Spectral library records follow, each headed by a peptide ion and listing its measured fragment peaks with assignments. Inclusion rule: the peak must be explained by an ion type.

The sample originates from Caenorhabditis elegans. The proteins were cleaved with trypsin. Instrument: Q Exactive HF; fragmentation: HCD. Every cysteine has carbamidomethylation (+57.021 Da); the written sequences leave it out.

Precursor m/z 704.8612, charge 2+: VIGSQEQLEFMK
101.07 5 imm. Q
120.08 2 imm. F
129.10 3 y1-H2O
130.09 3 y1-NH3
147.11 8 y1
185.16 100 a2
213.16 25 b2
270.18 4 b3
278.15 3 y2
425.22 8 y3
554.27 12 y4
667.35 8 y5
795.40 4 y6
924.44 12 y7
1179.54 4 y10-NH3
1196.56 49 y10
Match confidence: confident

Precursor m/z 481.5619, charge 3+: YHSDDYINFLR
110.07 14 imm. H
120.08 67 imm. F
136.08 100 imm. Y
175.12 30 y1
288.20 18 y2
301.13 46 b2
435.27 22 y3
549.32 99 y4
618.22 60 b5
781.28 47 b6
Match confidence: confident